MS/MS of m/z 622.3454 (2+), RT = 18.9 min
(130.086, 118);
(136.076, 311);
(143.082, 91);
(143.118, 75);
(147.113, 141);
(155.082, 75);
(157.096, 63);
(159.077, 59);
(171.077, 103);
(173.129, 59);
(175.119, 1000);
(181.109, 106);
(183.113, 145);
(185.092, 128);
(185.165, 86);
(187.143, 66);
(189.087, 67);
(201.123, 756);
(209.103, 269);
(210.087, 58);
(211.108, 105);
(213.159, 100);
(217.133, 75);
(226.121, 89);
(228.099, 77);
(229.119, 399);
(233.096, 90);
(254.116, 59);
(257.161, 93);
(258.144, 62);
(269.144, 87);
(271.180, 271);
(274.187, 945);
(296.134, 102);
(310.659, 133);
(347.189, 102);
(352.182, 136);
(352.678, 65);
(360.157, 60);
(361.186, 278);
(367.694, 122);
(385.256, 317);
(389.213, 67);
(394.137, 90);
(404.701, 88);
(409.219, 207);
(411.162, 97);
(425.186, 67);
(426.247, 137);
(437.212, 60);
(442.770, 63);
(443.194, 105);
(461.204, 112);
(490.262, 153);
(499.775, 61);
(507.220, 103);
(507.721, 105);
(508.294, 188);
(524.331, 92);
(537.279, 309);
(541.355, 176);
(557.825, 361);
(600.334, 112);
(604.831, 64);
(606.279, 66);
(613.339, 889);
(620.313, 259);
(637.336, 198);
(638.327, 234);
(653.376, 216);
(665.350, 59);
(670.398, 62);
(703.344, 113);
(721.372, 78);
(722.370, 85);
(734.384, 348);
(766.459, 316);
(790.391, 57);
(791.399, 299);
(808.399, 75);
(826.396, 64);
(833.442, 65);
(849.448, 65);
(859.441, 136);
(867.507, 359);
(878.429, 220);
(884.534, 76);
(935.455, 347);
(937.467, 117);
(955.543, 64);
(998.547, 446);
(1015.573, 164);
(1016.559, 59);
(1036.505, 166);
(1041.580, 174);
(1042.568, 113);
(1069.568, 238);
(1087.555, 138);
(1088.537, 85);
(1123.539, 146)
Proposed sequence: EVMTLERPLR
Chance of being right: 0.99
Mods: none; Calculated monoisotopic mass: 1242.6754 Da; Share of listed intensity explained: 43%; Backbone bonds with an ion: 8 of 9; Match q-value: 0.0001; Observed mass: 1242.676 Da; Order taken from the database: P8-L9
Peak assignments:
175.119  y1
385.256  y3
541.355  y4
670.398  y5
884.534  y7
442.770  y7++
1015.573  y8
508.294  y8++
557.825  y9++
229.119  b2
360.157  b3
461.204  b4
703.344  b6
859.441  b7
1069.568  b9
271.180  y2-NH3
524.331  y4-NH3
653.376  y5-NH3
766.459  y6-NH3
867.507  y7-NH3
998.547  y8-NH3
499.775  y8-NH3++
211.108  b2-H2O
443.194  b4-H2O
201.123  a2
1041.580  a9
613.339  p-H2O++
233.096  MT internal
Likely also present: HASLQTTSTGSGPFTDVR, 3+, precursor 621.30. Ions: b2 209.103, y2 274.187, b3 296.134, y3 389.213, b4 409.219, y4 490.262, b5 537.279, b6 638.327, y6 734.384, y9 935.455, y10 1036.505, y11 1123.539

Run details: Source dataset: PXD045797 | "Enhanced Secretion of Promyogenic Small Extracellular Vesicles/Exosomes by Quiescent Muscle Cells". The sample analysed here came from Mus musculus. The proteins underwent trypsin digestion. Acquired on Orbitrap Exploris 240 with HCD.